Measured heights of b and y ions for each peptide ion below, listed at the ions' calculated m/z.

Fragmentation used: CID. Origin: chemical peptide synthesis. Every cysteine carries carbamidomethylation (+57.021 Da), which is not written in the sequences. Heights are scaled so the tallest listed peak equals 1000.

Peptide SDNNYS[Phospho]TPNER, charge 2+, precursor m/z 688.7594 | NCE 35
[304.162, 50] = y2
[317.109, 20] = b3
[392.155, 40] = y6(2+)
[418.204, 60] = y3
[431.152, 130] = b4
[473.687, 90] = y7(2+)
[515.257, 1000] = y4
[530.708, 50] = y8(2+)
[587.730, 350] = y9(2+)
[594.215, 510] = b5
[616.305, 480] = y5
[645.243, 20] = y10(2+)
[761.214, 20] = b6
[783.303, 800] = y6
[862.261, 40] = b7
[946.367, 240] = y7
[1060.410, 80] = y8
[1073.357, 10] = b9
[1174.453, 20] = y9
[1202.400, 20] = b10

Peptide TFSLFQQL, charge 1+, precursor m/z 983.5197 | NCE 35
[388.219, 110] = y3
[449.239, 30] = b4
[535.287, 120] = y4
[596.308, 90] = b5
[648.372, 80] = y5
[724.366, 260] = b6
[735.404, 250] = y6
[852.425, 1000] = b7

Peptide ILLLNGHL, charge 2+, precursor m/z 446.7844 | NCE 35
[227.175, 440] = b2
[269.161, 10] = y2
[326.182, 30] = y3
[333.700, 50] = y6(2+)
[340.259, 160] = b3
[381.237, 40] = b7(2+)
[390.242, 60] = y7(2+)
[440.225, 120] = y4
[453.344, 10] = b4
[553.309, 260] = y5
[567.386, 20] = b5
[666.393, 1000] = y6
[761.467, 20] = b7
[779.477, 60] = y7

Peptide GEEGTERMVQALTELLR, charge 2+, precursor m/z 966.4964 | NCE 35
[401.287, 150] = y3
[472.282, 80] = y8(2+)
[495.221, 20] = b9(2+)
[530.330, 80] = y4
[594.769, 20] = b11(2+)
[631.377, 170] = y5
[665.387, 410] = y11(2+)
[701.835, 20] = b13(2+)
[729.909, 20] = y12(2+)
[744.461, 150] = y6
[759.327, 40] = b7
[780.432, 20] = y13(2+)
[808.943, 780] = y14(2+)
[815.499, 200] = y7
[822.898, 70] = b15(2+)
[873.464, 1000] = y15(2+)
[879.441, 30] = b16(2+)
[937.986, 50] = y16(2+)
[943.557, 160] = y8
[989.436, 80] = b9
[1042.625, 180] = y9
[1117.494, 40] = b10
[1173.666, 210] = y10
[1188.531, 90] = b11
[1301.615, 50] = b12
[1402.663, 50] = b13
[1531.706, 120] = b14
[1644.790, 80] = b15
[1757.874, 180] = b16

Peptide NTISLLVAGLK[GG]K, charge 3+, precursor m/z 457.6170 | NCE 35
[147.113, 50] = y1
[216.098, 220] = b2
[251.671, 20] = y3(2+)
[280.182, 70] = y4(2+)
[315.700, 590] = y5(2+)
[329.182, 80] = b3
[365.235, 270] = y6(2+)
[389.251, 140] = y2
[416.214, 30] = b4
[421.777, 70] = y7(2+)
[478.319, 20] = y8(2+)
[502.335, 150] = y3
[521.835, 550] = y9(2+)
[529.298, 30] = b5
[559.356, 820] = y4
[578.377, 1000] = y10(2+)
[612.869, 20] = b11(2+)
[628.900, 190] = y11(2+)
[630.393, 470] = y5
[642.382, 100] = b6
[729.462, 60] = y6
[741.451, 70] = b7
[869.509, 10] = b9

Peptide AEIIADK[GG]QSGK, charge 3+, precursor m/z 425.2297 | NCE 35
[201.087, 140] = b2
[204.134, 10] = y2
[291.166, 20] = y3
[314.171, 50] = b3
[331.185, 40] = y5(2+)
[388.698, 30] = y6(2+)
[480.759, 290] = y8(2+)
[537.301, 1000] = y9(2+)
[601.822, 50] = y10(2+)
[847.427, 30] = y7

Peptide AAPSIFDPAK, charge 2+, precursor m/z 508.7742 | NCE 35
[315.203, 20] = y3
[430.230, 20] = y4
[437.737, 1000] = y8(2+)
[440.250, 30] = b5
[577.298, 60] = y5
[587.319, 10] = b6
[874.467, 30] = y8

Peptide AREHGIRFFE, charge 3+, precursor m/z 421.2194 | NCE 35
[148.060, 135] = y1
[228.146, 54] = b2
[247.627, 338] = b4(2+)
[276.138, 216] = b5(2+)
[295.129, 81] = y2
[332.680, 81] = b6(2+)
[356.195, 27] = y5(2+)
[357.188, 122] = b3
[384.706, 81] = y6(2+)
[410.730, 149] = b7(2+)
[453.235, 54] = y7(2+)
[484.265, 257] = b8(2+)
[494.247, 216] = b4
[517.756, 54] = y8(2+)
[551.268, 95] = b5
[557.799, 1000] = b9(2+)
[595.807, 27] = y9(2+)
[598.298, 230] = y4
[711.382, 122] = y5
[768.404, 378] = y6

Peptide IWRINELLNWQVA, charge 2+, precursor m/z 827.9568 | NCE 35
[300.171, 50] = b2
[317.182, 30] = y3
[456.272, 60] = b3
[463.266, 10] = b7(2+)
[503.261, 50] = y4
[569.356, 30] = b4
[576.830, 100] = b9(2+)
[617.304, 70] = y5
[669.870, 100] = b10(2+)
[678.375, 80] = y11(2+)
[683.399, 60] = b5
[730.388, 50] = y6
[733.899, 440] = b11(2+)
[771.415, 40] = y12(2+)
[783.433, 1000] = b12(2+)
[812.441, 60] = b6
[843.472, 20] = y7
[925.525, 180] = b7
[972.515, 20] = y8
[1038.609, 360] = b8
[1086.558, 20] = y9
[1152.652, 200] = b9
[1199.642, 30] = y10
[1338.732, 150] = b10
[1355.743, 100] = y11
[1466.790, 30] = b11

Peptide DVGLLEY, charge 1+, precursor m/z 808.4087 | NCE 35
[272.124, 60] = b3
[311.124, 10] = y2
[385.208, 160] = b4
[424.208, 70] = y3
[498.292, 410] = b5
[537.292, 10] = y4
[594.313, 70] = y5
[627.335, 1000] = b6

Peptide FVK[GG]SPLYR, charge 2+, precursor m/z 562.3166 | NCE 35
[175.119, 30] = y1
[247.144, 90] = b2
[338.182, 40] = y2
[439.248, 1000] = y6(2+)
[451.266, 30] = y3
[489.282, 660] = b3
[548.319, 300] = y4
[576.314, 60] = b4
[635.351, 850] = y5
[673.367, 10] = b5
[786.451, 30] = b6
[877.489, 450] = y6
[949.514, 40] = b7
[976.557, 20] = y7

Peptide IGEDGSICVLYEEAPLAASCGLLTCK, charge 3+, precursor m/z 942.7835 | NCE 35
[307.143, 106] = y2
[346.194, 15] = y6(2+)
[408.191, 1000] = y3
[415.182, 91] = b4
[521.275, 576] = y4
[540.762, 61] = y10(2+)
[559.236, 91] = b6
[597.305, 15] = y11(2+)
[634.359, 152] = y5
[645.831, 743] = y12(2+)
[672.320, 364] = b7
[681.349, 106] = y13(2+)
[691.381, 455] = y6
[745.871, 61] = y14(2+)
[810.392, 212] = y15(2+)
[832.351, 136] = b8
[851.411, 500] = y7
[891.924, 212] = y16(2+)
[931.419, 925] = b9
[938.443, 30] = y8
[998.000, 61] = y18(2+)
[1009.481, 652] = y9
[1044.503, 834] = b10
[1078.015, 76] = y19(2+)
[1080.518, 288] = y10
[1134.557, 15] = y20(2+)
[1178.073, 76] = y21(2+)
[1193.602, 61] = y11
[1206.584, 61] = y22(2+)
[1207.566, 561] = b11
[1264.098, 212] = y23(2+)
[1290.654, 424] = y12
[1328.619, 15] = y24(2+)
[1336.609, 212] = b12
[1357.130, 15] = y25(2+)
[1361.692, 76] = y13
[1465.651, 258] = b13
[1536.689, 954] = b14
[1633.741, 30] = b15
[1746.825, 45] = b16
[1817.863, 106] = b17
[1888.900, 91] = b18